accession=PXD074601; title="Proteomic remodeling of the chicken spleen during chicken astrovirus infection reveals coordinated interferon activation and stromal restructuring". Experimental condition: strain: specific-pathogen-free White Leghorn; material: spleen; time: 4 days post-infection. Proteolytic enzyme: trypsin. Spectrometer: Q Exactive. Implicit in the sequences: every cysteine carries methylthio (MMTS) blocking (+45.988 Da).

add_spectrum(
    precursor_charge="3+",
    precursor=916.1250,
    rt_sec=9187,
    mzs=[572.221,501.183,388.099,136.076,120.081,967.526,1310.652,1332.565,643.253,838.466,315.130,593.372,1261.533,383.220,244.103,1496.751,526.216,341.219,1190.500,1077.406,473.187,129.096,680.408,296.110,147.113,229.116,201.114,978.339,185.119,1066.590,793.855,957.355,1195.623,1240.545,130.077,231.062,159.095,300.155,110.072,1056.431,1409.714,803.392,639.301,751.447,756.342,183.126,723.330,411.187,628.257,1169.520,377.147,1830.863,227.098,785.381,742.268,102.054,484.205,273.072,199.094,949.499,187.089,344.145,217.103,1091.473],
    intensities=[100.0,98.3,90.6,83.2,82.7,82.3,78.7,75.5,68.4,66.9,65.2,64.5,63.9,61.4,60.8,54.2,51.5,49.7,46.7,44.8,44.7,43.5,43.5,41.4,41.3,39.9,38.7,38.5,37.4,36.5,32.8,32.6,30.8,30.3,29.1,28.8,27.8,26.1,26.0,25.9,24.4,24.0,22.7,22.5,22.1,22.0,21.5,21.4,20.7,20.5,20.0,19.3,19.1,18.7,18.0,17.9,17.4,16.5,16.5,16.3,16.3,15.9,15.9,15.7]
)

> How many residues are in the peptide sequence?
25 residues long.

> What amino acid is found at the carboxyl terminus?
Lysine (K)

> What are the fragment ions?
y1 (147.113), y5 (593.372), y6 (680.408), y7 (751.447), y8 (838.466), y9 (967.526), y10 (1066.590), y11 (1195.623), y12 (1310.652), y13 (1409.714), y14 (1496.751), y17 (1830.863), b3 (315.130), b7 (803.392), y9-H2O (949.499), b4-NH3 (411.187), b5-NH3 (526.216), b6-NH3 (639.301), b7-H2O (785.381), internal DAI (300.155), internal VDE (344.145), internal DEVE (473.187), imm E (102.054), imm H (110.072), imm F (120.081), imm Y (136.076)

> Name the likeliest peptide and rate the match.
- QDAIDLFLGNYSVDEVESASPLHVK (99%)

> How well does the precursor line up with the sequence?
Taking 916.1239 as the calculated m/z, the error equals +1.2 ppm.

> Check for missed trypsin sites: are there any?
No missed sites.

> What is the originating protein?
Phosphatidylinositol-3-phosphatase SAC1 (SACM1L, A0A8V0Z8V8), residues 515 to 539.

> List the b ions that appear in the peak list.
b3 and b7.